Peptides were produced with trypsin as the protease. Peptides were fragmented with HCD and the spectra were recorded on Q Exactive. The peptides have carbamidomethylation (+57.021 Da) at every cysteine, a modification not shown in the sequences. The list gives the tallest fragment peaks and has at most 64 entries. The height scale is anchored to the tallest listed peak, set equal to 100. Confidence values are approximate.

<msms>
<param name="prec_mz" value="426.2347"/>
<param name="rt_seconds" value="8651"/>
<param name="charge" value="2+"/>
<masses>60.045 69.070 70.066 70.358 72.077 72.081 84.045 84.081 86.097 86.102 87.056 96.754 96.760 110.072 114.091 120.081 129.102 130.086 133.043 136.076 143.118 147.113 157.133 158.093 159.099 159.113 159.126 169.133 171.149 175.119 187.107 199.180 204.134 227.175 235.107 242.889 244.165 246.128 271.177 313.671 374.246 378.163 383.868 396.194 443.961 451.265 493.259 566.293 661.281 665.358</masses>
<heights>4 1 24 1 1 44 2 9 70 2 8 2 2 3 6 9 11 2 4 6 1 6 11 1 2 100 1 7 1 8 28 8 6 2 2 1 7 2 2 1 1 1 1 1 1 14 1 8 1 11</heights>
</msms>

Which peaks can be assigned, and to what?
175.119	y1
451.265	y3
566.293	y4
665.358	y5
187.107	b2
158.093	y1-NH3
271.177	y2-NH3
60.045	a1
159.113	a2
378.163	internal VDY
72.081	immonium V
86.097	immonium L/I
136.076	immonium Y

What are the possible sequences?
  SVVDYLR: fairly high, 85%

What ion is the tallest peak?
The ion observed at m/z 159.113 is a2. It represents the first 2 residues (SV), charge 1+, minus CO.

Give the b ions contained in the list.
b2.

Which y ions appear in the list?
y1, y3, y4 and y5.

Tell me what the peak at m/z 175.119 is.
The peak at m/z 175.119 belongs to y1, i.e. the last residue (R), charge 1+.